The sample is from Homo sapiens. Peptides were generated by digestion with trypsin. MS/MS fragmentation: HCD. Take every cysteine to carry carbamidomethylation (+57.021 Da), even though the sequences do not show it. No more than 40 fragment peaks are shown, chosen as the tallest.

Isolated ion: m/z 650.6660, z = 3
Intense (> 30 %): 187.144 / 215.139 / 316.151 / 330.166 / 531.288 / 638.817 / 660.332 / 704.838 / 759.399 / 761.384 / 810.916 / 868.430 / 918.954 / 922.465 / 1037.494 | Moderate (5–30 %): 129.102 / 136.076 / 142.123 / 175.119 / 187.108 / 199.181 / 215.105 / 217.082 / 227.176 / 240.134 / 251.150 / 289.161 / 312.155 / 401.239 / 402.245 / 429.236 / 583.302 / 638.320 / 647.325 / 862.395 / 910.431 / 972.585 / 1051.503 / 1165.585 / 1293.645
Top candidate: ITDVLDQKN[Deamidated]YVEELNR
P(correct): 0.99
Mods: deamidation on N9
Precursor error: +1.0 ppm
Bond coverage: 15 of 15
From protein: RUN and FYVE domain-containing protein 1 (RUFY1, Q96T51)
Protein positions: 301-316
Neutral mass: 1948.976 Da
Fragment matches:
y14 2+ 868.430
y8 1037.494
y15 2+ 918.954
y12 2+ 761.384
y5 660.332
a2 187.144
y7 922.465
y11 2+ 704.838
y6 759.399
b2 215.139
y13 2+ 810.916
y10-NH3 2+ 638.817
y4 531.288
b3 330.166
int TDV 316.151
y9 1165.585
y10 2+ 647.325
b3-H2O 312.155
y3 402.245
y10-H2O 2+ 638.320
int DV-CO 187.108
int DV 215.105
int TD 217.082
y9 2+ 583.302
a4 401.239
b4 429.236
y1 175.119
y15-NH3 2+ 910.431
y10 1293.645
y2 289.161
imm(Y) 136.076